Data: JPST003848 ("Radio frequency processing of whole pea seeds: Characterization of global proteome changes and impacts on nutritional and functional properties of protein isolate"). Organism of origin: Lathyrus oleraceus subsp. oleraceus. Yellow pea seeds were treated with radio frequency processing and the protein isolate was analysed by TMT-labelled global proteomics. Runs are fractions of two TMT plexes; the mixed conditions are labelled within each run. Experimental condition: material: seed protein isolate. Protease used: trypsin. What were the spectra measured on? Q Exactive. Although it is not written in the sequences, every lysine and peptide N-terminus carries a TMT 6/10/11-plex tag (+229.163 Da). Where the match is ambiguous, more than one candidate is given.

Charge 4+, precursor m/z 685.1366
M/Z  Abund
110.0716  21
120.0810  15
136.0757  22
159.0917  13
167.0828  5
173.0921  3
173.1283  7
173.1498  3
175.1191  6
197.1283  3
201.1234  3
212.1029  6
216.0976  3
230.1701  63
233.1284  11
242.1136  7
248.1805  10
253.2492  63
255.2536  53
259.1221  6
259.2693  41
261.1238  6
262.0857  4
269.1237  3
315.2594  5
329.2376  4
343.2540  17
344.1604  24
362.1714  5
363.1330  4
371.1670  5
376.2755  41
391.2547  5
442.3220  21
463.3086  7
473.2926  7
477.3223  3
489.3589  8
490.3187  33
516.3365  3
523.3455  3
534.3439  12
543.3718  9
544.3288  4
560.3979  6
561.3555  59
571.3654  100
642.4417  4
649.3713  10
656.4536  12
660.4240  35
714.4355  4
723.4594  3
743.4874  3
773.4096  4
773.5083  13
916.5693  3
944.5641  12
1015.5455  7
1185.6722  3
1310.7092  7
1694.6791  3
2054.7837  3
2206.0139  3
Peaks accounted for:
- b3, 571.37
- whole tag, 230.17
- y3, 561.36
- y1, 376.28
- y4, 660.42
- y2, 490.32
- internal-PYT-H2O, 344.16
- imm Y, 136.08
- b2, 442.32
- b1, 343.25
- y5, 773.51
- b6, 944.56
- internal-PY-CO, 233.13
- a3, 543.37
- internal-SL-CO, 173.13
- y2-NH3, 473.29
- internal-PY, 261.12
- internal-PYT, 362.17
- a1, 315.26
- internal-M(+15.99)N, 262.09
- y3-NH3, 544.33
- internal-TM(+15.99)N, 363.13
- internal-TA, 173.09
- internal-NT, 216.10
- internal-SL, 201.12
- a6, 916.57
- b9-H2O, 1185.67
Possible peptides:
- LVEIPYTASLGQTM(+15.99)NTLVANK (90%)
Chemical formula: C116[13C]8H207N27[15N]2O37S; Monoisotopic mass: 2736.5137 Da; Precursor error: +1.3 ppm; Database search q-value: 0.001; Protein match: CBS domain-containing protein (KIW84_058323, A0A9D4X4N2)